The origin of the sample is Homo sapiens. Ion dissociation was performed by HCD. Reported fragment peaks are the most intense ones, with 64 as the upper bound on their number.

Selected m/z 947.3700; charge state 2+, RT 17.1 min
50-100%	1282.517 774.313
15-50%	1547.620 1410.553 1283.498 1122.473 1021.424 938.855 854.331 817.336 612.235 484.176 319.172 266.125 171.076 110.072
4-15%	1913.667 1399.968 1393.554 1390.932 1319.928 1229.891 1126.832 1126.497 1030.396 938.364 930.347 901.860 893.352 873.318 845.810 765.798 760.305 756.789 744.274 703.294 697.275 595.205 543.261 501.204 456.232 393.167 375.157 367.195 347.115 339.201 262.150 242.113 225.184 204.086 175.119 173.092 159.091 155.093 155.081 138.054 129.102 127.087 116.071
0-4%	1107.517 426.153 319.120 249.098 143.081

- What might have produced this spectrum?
  WC[+57.0215]HQC[+57.0215]TGFGGC[+57.0215]SHGSR - 0.99

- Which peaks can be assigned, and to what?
  774.313 y14(2+); 1282.517 y12; 938.855 precursor-NH3(2+); 110.072 imm H; 1021.424 y10; 484.176 b3; 1410.553 y13; 817.336 y8; 1122.473 y11; 266.125 internal HQ; 854.331 y15(2+); 319.172 y3; 1547.620 y14; 612.235 b4; 697.275 y13-NH3(2+); 930.347 b7; 1393.554 y13-NH3; 175.119 y1; 543.261 y5; 347.115 b2; 760.305 y7; 873.318 b6; 703.294 y6; 456.232 y4; 159.091 imm W; 845.810 y15-NH3(2+); 595.205 b4-NH3; 765.798 y14-NH3(2+); 938.364 precursor-H2O(2+); 262.150 y2; 319.120 a2; 426.153 internal C[+57.0215]HQ

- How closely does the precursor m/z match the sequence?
  Error in ppm: +0.1 (calculated m/z 947.3699).

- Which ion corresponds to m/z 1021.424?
  m/z 1021.424 is due to y10, that is, the last 10 residues (GFGGCSHGSR), charge 1+.